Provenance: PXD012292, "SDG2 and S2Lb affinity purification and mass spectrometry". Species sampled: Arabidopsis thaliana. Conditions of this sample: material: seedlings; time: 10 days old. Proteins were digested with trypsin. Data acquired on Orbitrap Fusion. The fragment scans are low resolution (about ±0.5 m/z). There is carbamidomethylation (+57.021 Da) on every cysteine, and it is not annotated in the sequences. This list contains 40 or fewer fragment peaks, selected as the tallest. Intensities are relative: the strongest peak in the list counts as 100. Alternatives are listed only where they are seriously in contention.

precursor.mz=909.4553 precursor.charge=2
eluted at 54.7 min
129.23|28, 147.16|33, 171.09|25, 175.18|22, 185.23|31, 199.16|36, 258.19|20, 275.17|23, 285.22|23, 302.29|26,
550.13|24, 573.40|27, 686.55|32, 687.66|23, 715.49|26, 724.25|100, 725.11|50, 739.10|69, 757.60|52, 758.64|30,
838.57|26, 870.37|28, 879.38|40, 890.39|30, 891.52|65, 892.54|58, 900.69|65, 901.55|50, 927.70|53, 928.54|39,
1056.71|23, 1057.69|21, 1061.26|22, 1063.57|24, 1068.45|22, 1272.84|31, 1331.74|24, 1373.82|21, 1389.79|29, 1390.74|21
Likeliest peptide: AVNCTDTEGIALNQLAK
How sure: near certain
Mods: only the fixed ones
Molecular formula: C75H128N22O28S
Calculated monoisotopic mass: 1816.8989 Da
Share of listed intensity explained: 41%
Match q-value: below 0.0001
Assignments:
129.23|28 [y_1-18], 147.16|33 [y_1], 171.09|25 [b_2], 175.18|22 [?], 185.23|31 [?], 199.16|36 [?], 258.19|20 [?], 275.17|23 [?], 285.22|23 [b_3], 302.29|26 [?],
550.13|24 [?], 573.40|27 [y_5], 686.55|32 [y_6], 687.66|23 [?], 715.49|26 [?], 724.25|100 [?], 725.11|50 [?], 739.10|69 [?], 757.60|52 [y_7], 758.64|30 [y_7 M+1],
838.57|26 [?], 870.37|28 [?], 879.38|40 [?], 890.39|30 [?], 891.52|65 [b_8], 892.54|58 [?], 900.69|65 [parent-18^2], 901.55|50 [?], 927.70|53 [y_9], 928.54|39 [y_9 M+1],
1056.71|23 [y_10], 1057.69|21 [?], 1061.26|22 [?], 1063.57|24 [?], 1068.45|22 [?], 1272.84|31 [y_12], 1331.74|24 [a_13], 1373.82|21 [y_13], 1389.79|29 [?], 1390.74|21 [?]